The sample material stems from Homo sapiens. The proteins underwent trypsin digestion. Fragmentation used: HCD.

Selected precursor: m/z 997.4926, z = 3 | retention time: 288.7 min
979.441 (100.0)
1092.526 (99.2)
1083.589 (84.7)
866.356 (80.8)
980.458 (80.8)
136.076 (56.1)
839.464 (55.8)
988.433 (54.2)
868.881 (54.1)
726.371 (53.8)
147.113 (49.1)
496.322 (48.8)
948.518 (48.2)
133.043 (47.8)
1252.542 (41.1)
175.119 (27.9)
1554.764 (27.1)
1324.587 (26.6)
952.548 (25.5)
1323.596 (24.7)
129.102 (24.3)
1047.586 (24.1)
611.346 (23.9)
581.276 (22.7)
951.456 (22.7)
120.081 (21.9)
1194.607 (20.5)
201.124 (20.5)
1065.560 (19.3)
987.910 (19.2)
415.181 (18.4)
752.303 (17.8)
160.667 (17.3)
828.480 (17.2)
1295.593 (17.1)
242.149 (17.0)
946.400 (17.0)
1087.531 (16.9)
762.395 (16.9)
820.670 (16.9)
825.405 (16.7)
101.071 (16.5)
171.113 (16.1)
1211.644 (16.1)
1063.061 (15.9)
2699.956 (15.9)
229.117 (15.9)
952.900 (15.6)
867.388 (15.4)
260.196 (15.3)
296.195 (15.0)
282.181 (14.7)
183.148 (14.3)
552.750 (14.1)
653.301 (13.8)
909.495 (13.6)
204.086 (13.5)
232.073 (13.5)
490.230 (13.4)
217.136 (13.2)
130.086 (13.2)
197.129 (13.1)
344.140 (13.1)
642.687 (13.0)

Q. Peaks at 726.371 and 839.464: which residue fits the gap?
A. The gap amounts to 113.093; the matching residue is leucine or isoleucine (L/I) at residue mass 113.084.

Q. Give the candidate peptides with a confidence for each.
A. YRDTDTNILC(cam)AIDDIQMLLDDHVIK - 99%

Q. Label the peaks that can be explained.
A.
y1	147.11
y2	260.20
y4	496.32
y5	611.35
y6	726.37
y7	839.46
y8	952.55
y9	1083.59
y10	1211.64
y13	1554.76
y18^2	1063.06
b7	866.36
b8	979.44
b8^2	490.23
b9	1092.53
b10	1252.54
b11	1323.60
y1-H2O	129.10
y1-NH3	130.09
y9-H2O	1065.56
y10-NH3	1194.61
b11-H2O^2	653.30
a8	951.46
a11	1295.59
internal ID-CO	201.12
internal ID	229.12
internal C(cam)A	232.07
internal IQ	242.15
internal AIDD	415.18
imm Q	101.07
imm C(cam)	133.04
imm Y	136.08

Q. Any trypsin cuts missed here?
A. Cleavage was missed after R2, for a total of 1.

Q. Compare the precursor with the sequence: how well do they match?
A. By calculation the m/z is 997.4914, which means an error of +1.2 ppm.

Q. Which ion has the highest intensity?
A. At m/z 979.441 the ion is b8, which denotes the first 8 residues (YRDTDTNI), charge 1+.